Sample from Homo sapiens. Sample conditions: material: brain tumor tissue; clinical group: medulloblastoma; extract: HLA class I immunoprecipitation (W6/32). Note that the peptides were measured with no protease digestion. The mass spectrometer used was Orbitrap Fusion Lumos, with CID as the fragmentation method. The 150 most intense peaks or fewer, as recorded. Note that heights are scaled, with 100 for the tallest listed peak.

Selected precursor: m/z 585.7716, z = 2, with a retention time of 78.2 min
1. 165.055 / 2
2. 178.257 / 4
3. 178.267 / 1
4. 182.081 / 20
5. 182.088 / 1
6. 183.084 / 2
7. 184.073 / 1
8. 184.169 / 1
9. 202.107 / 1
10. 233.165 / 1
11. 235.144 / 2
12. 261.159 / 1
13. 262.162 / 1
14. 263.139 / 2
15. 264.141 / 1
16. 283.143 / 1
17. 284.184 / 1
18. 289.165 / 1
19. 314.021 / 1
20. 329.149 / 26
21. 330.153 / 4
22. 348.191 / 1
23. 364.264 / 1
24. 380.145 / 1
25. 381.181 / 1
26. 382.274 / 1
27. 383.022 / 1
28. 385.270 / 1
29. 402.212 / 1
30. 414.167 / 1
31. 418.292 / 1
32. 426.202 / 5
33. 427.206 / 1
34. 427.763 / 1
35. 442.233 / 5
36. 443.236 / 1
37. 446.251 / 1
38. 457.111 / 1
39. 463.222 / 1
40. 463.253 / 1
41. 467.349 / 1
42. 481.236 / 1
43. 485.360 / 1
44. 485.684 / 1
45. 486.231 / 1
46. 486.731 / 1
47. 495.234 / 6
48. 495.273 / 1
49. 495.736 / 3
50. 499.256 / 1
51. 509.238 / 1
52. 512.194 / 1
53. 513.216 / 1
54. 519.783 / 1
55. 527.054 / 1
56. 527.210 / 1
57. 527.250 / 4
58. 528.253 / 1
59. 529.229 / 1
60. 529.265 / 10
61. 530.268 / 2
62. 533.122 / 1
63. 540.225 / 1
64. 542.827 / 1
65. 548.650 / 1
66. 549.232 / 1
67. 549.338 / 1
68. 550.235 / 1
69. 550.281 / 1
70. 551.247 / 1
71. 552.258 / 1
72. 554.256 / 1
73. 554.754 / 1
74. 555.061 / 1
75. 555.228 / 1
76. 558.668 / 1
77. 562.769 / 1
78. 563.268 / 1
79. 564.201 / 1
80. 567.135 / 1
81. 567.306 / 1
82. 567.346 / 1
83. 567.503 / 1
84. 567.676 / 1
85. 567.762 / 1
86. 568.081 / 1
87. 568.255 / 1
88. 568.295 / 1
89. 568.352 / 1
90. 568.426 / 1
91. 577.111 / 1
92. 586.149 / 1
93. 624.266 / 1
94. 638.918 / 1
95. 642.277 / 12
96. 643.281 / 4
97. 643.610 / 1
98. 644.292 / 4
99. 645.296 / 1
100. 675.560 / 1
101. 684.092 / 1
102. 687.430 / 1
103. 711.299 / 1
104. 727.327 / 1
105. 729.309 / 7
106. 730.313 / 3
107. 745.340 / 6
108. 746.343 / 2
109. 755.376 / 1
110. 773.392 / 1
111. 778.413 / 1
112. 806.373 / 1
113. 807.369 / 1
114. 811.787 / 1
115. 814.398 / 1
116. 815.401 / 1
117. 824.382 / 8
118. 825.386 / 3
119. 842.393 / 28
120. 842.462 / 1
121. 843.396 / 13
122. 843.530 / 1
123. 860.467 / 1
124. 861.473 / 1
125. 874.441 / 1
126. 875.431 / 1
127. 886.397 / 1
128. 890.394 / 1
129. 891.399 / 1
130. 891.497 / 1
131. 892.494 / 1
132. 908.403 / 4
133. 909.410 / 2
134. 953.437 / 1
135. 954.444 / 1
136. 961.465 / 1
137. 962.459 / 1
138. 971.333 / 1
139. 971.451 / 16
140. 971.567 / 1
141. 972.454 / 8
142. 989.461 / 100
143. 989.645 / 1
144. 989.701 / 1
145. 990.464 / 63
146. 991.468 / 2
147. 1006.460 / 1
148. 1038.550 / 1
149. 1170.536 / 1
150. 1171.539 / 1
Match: YVYTDSLFY [almost certain]
Modifications: none; Molecular formula: C58H75N9O17; Monoisotopic mass: 1169.5281 Da; Precursor mass error: +0.5 ppm; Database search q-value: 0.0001
Interpreted peaks: 182.081 [y1], 183.084 [y1 M+1], 233.165 [int. LF-CO], 235.144 [a2], 261.159 [int. LF], 262.162 [int. LF M+1], 263.139 [b2], 264.141 [b2 M+1], 329.149 [y2], 330.153 [y2 M+1], 348.191 [int. SLF], 380.145 [int. YTD], 426.202 [b3], 427.206 [b3 M+1], 442.233 [y3], 443.236 [y3 M+1], 463.222 [int. DSLF], 499.256 [a4], 509.238 [b4-H2O], 527.250 [b4], 528.253 [b4 M+1], 529.265 [y4], 530.268 [y4 M+1], 624.266 [b5-H2O], 642.277 [b5], 643.281 [b5 M+1], 644.292 [y5], 645.296 [y5 M+1], 711.299 [b6-H2O], 727.327 [y6-H2O], 729.309 [b6], 730.313 [b6 M+1], 745.340 [y6], 746.343 [y6 M+1], 814.398 [a7], 815.401 [a7 M+1], 824.382 [b7-H2O], 825.386 [b7-H2O M+1], 842.393 [b7], 843.396 [b7 M+1], 890.394 [y7-H2O], 891.399 [y7-H2O M+1], 908.403 [y7], 909.410 [y7 M+1], 961.465 [a8], 971.451 [b8-H2O], 972.454 [b8-H2O M+1], 989.461 [b8], 990.464 [b8 M+1], 991.468 [b8 M+2], 1170.536 [prec], 1171.539 [prec M+1]